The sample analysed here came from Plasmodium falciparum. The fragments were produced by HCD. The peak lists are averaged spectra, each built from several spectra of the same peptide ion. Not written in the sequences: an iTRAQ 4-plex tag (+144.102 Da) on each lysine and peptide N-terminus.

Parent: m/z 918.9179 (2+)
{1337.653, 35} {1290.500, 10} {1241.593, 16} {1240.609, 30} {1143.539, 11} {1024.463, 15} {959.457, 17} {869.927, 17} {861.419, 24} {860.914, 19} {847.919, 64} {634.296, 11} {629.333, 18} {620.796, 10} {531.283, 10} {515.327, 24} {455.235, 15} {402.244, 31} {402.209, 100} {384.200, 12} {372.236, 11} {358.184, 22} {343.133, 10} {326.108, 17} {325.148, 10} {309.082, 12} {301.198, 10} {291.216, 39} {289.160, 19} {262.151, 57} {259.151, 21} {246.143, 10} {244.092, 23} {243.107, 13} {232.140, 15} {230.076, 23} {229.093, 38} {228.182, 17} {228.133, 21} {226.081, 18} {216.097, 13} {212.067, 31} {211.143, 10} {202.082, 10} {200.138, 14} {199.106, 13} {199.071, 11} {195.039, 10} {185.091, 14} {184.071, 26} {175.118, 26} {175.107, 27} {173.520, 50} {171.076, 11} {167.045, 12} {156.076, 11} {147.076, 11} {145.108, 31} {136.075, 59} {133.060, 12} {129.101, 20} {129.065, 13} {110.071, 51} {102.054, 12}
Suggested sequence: STS[+79.9663]PPPSPEVWADSR - 0.85; or ST[+79.9663]SPPPSPEVWADSR - 0.10
Localization is not certain.
Modified residues: phosphorylation on S3 | Explained intensity: 28% | Stretches of unproven order: T2-S3, P6-S7, P8-V10, W11-D13
Peak labels (top candidate):
- 402.209: b3-H3PO4
- 262.151: y2
- 1337.653: y12
- 145.108: tag ion
- 1240.609: y11
- 175.118: y1
- 869.927: prec-H3PO4++
- 959.457: y8
- 1241.593: y11 13C
- 232.140: b1
- 102.054: immonium E
- 634.296: y5
- 1143.539: y10
- 620.796: y11++